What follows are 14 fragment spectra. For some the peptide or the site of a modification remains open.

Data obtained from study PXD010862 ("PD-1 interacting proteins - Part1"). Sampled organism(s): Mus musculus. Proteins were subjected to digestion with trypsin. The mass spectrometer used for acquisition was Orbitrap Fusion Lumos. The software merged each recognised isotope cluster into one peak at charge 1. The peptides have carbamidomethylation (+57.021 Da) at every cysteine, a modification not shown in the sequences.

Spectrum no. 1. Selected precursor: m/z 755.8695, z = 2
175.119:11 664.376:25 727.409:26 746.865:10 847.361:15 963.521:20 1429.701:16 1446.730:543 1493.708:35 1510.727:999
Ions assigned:
ion	m/z
y1	175.119
y5	664.376
parent-H2O^2+	746.865
b7	847.361
y8	963.521
parent	1510.727
Candidates, best first:
1. RM(+15.99)EDALDNYVIR (probable)
Modifications: oxidation on M2
Monoisotopic mass: 1509.7246 Da
Mass error: -0.1 ppm
Explained intensity: 64%

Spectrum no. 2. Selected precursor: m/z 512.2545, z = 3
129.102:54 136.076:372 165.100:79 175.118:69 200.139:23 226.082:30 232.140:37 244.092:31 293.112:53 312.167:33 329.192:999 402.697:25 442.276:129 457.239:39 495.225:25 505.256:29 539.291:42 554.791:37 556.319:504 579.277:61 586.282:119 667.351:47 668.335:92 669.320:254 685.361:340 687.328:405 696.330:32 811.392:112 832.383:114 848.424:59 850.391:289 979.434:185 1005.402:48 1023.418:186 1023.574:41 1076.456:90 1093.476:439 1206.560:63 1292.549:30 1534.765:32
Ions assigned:
ion	m/z
immonium Y	136.076
y3^2+	165.100
y1	175.118
int(EN-H2O)	226.082
y2	232.140
int(EN)	244.092
int(YE)	293.112
y3-NH3	312.167
y3	329.192
y4	442.276
b4	457.239
y5-NH3	539.291
y5	556.319
b5	586.282
y6-H2O	667.351
y6-NH3	668.335
b6-H2O	669.320
y6	685.361
b6	687.328
b7-H2O	832.383
y7	848.424
b7	850.391
b8	979.434
b9-NH3	1076.456
b9	1093.476
b10	1206.560
Candidates, best first:
1. KQAEETYENIPGR (confident)
Modifications: none
Monoisotopic mass: 1533.7423 Da
Mass error: -0.4 ppm
Explained intensity: 87%

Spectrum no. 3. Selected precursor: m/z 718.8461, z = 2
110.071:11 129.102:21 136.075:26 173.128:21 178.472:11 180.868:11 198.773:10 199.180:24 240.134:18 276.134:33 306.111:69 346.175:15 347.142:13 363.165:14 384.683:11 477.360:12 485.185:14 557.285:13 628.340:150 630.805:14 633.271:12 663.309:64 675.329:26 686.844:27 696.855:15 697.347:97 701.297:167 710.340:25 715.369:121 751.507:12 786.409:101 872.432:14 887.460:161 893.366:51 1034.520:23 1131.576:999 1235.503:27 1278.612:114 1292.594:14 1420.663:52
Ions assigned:
ion	m/z
b3	306.111
y3-NH3	346.175
y11-H2O^2+	557.285
y6	628.340
y12-H2O^2+	630.805
b6-H2O	633.271
y13^2+	675.329
parent-CH4SO^2+	686.844
y7	715.369
y8	786.409
y9	887.460
y10	1034.520
y11	1131.576
y12	1278.612
Candidates, best first:
1. SAM(+15.99)PFTASPAPSTR (confident)
Modifications: oxidation on M3
Monoisotopic mass: 1435.6766 Da
Mass error: +0.8 ppm
Explained intensity: 70%

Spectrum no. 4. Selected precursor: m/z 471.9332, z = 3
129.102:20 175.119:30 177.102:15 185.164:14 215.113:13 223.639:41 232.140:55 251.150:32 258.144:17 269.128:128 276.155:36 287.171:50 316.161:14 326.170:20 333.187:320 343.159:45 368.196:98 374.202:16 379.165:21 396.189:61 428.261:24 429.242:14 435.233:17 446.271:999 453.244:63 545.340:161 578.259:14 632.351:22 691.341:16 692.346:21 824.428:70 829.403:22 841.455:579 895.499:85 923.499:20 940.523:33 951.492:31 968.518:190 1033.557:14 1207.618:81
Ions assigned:
ion	m/z
y1	175.119
y2-NH3	215.113
y4^2+	223.639
y2	232.140
int(SAV)	258.144
y4-H2O	428.261
y4-NH3	429.242
y4	446.271
y5	545.340
a9	940.523
b9-NH3	951.492
b9	968.518
Candidates, best first:
1. KPLWDASAVTLGR (likely)
2. KPLWDASAVLTGR (unlikely)

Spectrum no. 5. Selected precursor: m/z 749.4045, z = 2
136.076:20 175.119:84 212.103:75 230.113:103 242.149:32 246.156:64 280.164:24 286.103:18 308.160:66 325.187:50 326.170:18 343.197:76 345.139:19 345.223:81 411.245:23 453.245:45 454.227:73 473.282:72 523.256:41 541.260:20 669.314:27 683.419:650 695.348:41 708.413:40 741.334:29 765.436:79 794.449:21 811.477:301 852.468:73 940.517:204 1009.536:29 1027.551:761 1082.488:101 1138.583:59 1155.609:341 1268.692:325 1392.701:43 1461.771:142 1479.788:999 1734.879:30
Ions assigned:
ion	m/z
y1	175.119
b2-H2O	212.103
b2	230.113
int(LQ)	242.149
y2	246.156
b3-H2O	325.187
b3-NH3	326.170
b3	343.197
int(QSE)	345.139
y3	345.223
b4-H2O	453.245
b4-NH3	454.227
y4	473.282
b5-NH3	541.260
b6-H2O	669.314
y6	683.419
y7-NH3	794.449
y7	811.477
y8	940.517
y9-H2O	1009.536
y9	1027.551
y10-NH3	1138.583
y10	1155.609
y11	1268.692
Candidates, best first:
1. QTLQSEQPLQVAR (confident)
Modifications: none
Monoisotopic mass: 1496.7947 Da
Mass error: -0.2 ppm
Explained intensity: 67%

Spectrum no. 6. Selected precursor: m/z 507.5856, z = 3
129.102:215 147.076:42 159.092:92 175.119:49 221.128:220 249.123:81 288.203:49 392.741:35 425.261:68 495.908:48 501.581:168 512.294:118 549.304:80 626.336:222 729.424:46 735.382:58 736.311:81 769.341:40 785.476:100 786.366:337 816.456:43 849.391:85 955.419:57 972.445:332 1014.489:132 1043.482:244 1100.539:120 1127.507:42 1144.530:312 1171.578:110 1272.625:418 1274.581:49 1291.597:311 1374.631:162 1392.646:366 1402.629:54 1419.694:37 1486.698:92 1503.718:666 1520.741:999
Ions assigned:
ion	m/z
immonium W	159.092
y1	175.119
int(TF-CO)	221.128
int(TF)	249.123
y2	288.203
y3	425.261
parent-H2O^3+	501.581
y4	512.294
b5	549.304
y5	626.336
b6	735.382
y6-NH3	769.341
y6	786.366
y7-NH3	955.419
y7	972.445
y8	1043.482
y9-NH3	1127.507
y9	1144.530
y10-NH3	1274.581
y10	1291.597
y11-H2O	1374.631
y11	1392.646
parent	1520.741
Candidates, best first:
1. KTFTAWCNSHLR (confident)
Modifications: only the fixed ones
Monoisotopic mass: 1519.7354 Da
Mass error: -0.3 ppm
Explained intensity: 66%

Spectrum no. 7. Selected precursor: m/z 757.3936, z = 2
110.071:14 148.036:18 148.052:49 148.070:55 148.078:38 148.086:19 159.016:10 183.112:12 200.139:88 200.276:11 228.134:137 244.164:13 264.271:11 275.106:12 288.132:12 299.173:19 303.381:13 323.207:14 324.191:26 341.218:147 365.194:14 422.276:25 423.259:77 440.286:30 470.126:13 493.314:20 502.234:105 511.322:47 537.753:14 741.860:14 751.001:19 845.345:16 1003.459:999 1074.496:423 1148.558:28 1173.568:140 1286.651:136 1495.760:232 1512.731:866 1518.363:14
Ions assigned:
ion	m/z
a2	200.139
b2	228.134
b3-H2O	323.207
b3-NH3	324.191
b3	341.218
b4-H2O	422.276
b4-NH3	423.259
b4	440.286
b5-H2O	493.314
y11^2+	502.234
b5	511.322
y12^2+	537.753
y11	1003.459
y12	1074.496
y13	1173.568
y14	1286.651
Candidates, best first:
1. QVLVAPGNAGTACAGK (probable)
Modifications: only the fixed ones
Monoisotopic mass: 1512.7719 Da
Mass error: +0.5 ppm
Explained intensity: 61%

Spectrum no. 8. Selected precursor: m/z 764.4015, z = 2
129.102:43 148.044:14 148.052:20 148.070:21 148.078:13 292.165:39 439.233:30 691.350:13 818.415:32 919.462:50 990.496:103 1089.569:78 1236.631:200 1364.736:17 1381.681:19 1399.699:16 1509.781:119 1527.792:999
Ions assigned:
ion	m/z
y1-H2O	129.102
b2	292.165
b3	439.233
b12^2+	691.350
y7	818.415
y8	919.462
y9	990.496
b10	1089.569
y11	1236.631
y12	1364.736
b12	1381.681
parent	1527.792
Candidates, best first:
1. YKFVATGHGKYEK (confident)
Modifications: none
Monoisotopic mass: 1526.7882 Da
Mass error: +0.2 ppm
Explained intensity: 89%

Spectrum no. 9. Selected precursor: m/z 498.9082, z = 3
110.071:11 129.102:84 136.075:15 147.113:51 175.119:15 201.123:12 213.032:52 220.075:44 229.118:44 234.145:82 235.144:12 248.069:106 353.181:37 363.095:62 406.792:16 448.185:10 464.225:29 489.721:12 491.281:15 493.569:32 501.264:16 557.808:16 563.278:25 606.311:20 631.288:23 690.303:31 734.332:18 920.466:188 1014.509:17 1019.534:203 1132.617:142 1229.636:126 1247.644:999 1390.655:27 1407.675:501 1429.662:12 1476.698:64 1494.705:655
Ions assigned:
ion	m/z
y1-H2O	129.102
y1	147.113
int(DL-CO)	201.123
a2	220.075
int(DL)	229.118
y2	234.145
b2	248.069
b3	363.095
y4	491.281
y9-H2O^2+	501.264
y10-H2O^2+	557.808
y5	606.311
b11^2+	631.288
y8	920.466
y9	1019.534
y10	1132.617
y11-H2O	1229.636
y11	1247.644
y12-NH3	1390.655
y12	1407.675
parent	1494.705
Candidates, best first:
1. SCDLVGEKDKESK (confident)
Modifications: only the fixed ones
Monoisotopic mass: 1493.7032 Da
Mass error: -0.3 ppm
Explained intensity: 89%

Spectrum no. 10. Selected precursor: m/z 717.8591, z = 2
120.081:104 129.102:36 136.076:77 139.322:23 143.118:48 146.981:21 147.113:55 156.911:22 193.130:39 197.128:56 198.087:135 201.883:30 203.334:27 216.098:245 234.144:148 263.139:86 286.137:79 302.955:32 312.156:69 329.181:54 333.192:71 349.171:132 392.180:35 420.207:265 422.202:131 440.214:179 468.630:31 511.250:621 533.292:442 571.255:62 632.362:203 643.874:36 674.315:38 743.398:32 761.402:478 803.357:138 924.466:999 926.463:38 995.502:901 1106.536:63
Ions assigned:
ion	m/z
y1-H2O	129.102
immonium Y	136.076
y1	147.113
a2	197.128
int(SQ-H2O)	198.087
int(SQ)	216.098
y2	234.144
b3	312.156
int(ISQ)	329.181
y3	349.171
int(YEV)	392.180
y4	420.207
b4-H2O	422.202
b4	440.214
b5	511.250
y5	533.292
y6	632.362
b6	674.315
y7-H2O	743.398
y7	761.402
b7	803.357
y8	924.466
y9	995.502
y10-NH3	1106.536
Candidates, best first:
1. (-17.03)-QISQAYEVLADSK (confident)
Modifications: cyclisation to pyroglutamate on the N-terminus
Monoisotopic mass: 1433.7038 Da
Mass error: -0.1 ppm
Explained intensity: 88%

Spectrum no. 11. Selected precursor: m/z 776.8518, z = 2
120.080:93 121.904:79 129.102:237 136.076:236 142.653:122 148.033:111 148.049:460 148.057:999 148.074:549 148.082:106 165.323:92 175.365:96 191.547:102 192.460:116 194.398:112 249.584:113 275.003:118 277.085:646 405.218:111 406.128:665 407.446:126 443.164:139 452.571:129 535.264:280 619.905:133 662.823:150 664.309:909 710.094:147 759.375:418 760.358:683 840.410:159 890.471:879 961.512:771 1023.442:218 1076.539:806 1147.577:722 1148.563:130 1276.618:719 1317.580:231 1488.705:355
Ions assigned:
ion	m/z
b2	277.085
b3	406.128
y4	535.264
y5	664.309
y6-H2O	759.375
y6-NH3	760.358
y7	890.471
y8	961.512
y9	1076.539
y10	1147.577
y11	1276.618
Candidates, best first:
1. M(+15.99)EEADALIESLCR (confident)
Modifications: oxidation on M1
Monoisotopic mass: 1551.6909 Da
Mass error: -1.2 ppm
Explained intensity: 57%

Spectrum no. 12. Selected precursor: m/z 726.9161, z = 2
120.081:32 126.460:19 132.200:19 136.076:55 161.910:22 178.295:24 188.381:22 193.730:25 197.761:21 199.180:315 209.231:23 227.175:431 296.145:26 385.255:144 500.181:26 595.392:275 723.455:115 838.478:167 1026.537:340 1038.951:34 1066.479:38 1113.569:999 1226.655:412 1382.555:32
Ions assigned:
ion	m/z
a2	199.180
b2	227.175
y3	385.255
y5	595.392
y6	723.455
y7	838.478
y9	1026.537
y10	1113.569
y11	1226.655
Candidates, best first:
1. LLISGMDQPLPLR (confident)
Modifications: none
Monoisotopic mass: 1451.8170 Da
Mass error: +0.4 ppm
Explained intensity: 88%

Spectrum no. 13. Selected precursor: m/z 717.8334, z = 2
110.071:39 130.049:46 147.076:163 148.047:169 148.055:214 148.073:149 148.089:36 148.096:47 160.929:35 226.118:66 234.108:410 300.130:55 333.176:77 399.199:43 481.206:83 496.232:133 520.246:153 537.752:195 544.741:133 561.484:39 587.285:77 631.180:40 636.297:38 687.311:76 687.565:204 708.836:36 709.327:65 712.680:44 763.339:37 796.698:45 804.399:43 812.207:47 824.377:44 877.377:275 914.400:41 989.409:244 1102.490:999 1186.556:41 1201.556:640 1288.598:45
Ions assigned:
ion	m/z
immonium H	110.071
y1-NH3	130.049
y1	147.076
int(PQ)	226.118
y2	234.108
y3	333.176
parent-NH3^2+	709.327
b7	763.339
b8	877.377
b10	1102.490
b11	1201.556
b12	1288.598
Candidates, best first:
1. LPDNADHNPQVSQ (probable)
Modifications: none
Monoisotopic mass: 1433.6535 Da
Mass error: -0.9 ppm
Explained intensity: 53%

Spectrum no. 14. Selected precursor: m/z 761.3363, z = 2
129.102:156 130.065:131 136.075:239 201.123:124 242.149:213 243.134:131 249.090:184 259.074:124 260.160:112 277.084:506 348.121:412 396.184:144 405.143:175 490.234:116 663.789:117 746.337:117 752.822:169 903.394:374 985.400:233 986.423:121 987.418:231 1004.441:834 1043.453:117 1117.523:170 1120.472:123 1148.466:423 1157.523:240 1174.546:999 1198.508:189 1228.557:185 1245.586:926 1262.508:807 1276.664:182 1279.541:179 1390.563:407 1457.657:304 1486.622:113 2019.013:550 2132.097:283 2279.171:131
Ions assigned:
ion	m/z
a2	249.090
b2-H2O	259.074
b2	277.084
b3	348.121
b4	405.143
parent-NH3^2+	752.822
y12	1117.523
y13-NH3	1157.523
y13	1174.546
y14-NH3	1228.557
y14	1245.586
Candidates, best first:
1. M(+15.99)EAGPDAKGGDSSAGR (possible)